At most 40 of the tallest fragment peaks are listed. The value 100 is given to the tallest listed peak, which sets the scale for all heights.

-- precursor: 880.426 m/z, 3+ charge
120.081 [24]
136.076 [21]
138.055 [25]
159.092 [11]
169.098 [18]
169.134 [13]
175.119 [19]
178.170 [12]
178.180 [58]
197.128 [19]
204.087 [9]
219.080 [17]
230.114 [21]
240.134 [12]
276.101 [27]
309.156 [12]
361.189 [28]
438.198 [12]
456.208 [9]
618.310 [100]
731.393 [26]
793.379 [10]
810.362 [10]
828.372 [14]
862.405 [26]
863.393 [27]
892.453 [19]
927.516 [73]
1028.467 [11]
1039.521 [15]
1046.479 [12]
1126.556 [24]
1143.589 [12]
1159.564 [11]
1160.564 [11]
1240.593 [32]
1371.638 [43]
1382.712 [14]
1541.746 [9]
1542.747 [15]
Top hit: GSGS[Phospho]VDETLFALPAASEPVIPSSAEK (40%) / GS[Phospho]GSVDETLFALPAASEPVIPSSAEK (30%) / GSGSVDET[Phospho]LFALPAASEPVIPSSAEK (20%)
Taxon: Mus musculus
Annotated peaks (best match):
120.081 [24] <Imm-F>
136.076 [21] <n/a>
138.055 [25] <n/a>
159.092 [11] <n/a>
169.098 [18] <n/a>
169.134 [13] <n/a>
175.119 [19] <n/a>
178.170 [12] <n/a>
178.180 [58] <n/a>
197.128 [19] <n/a>
204.087 [9] <n/a>
219.080 [17] <n/a>
230.114 [21] <int AAS>
240.134 [12] <int PAA>
276.101 [27] <n/a>
309.156 [12] <n/a>
361.189 [28] <n/a>
438.198 [12] <n/a>
456.208 [9] <int PAASE>
618.310 [100] <y6>
731.393 [26] <y7>
793.379 [10] <n/a>
810.362 [10] <n/a>
828.372 [14] <b9-H3PO4>
862.405 [26] <n/a>
863.393 [27] <n/a>
892.453 [19] <n/a>
927.516 [73] <y9>
1028.467 [11] <n/a>
1039.521 [15] <n/a>
1046.479 [12] <b11-H3PO4>
1126.556 [24] <y11-NH3>
1143.589 [12] <y11>
1159.564 [11] <b12-H3PO4>
1160.564 [11] <b12-H3PO4 isotope>
1240.593 [32] <n/a>
1371.638 [43] <n/a>
1382.712 [14] <y14>
1541.746 [9] <n/a>
1542.747 [15] <n/a>

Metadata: Conditions of this sample: organism: Mus musculus; material: brain; treatment: untreated; extract: MAX glycopeptide enrichment. The digestion used trypsin. The spectra come from Orbitrap Fusion Lumos, and fragmentation was by HCD.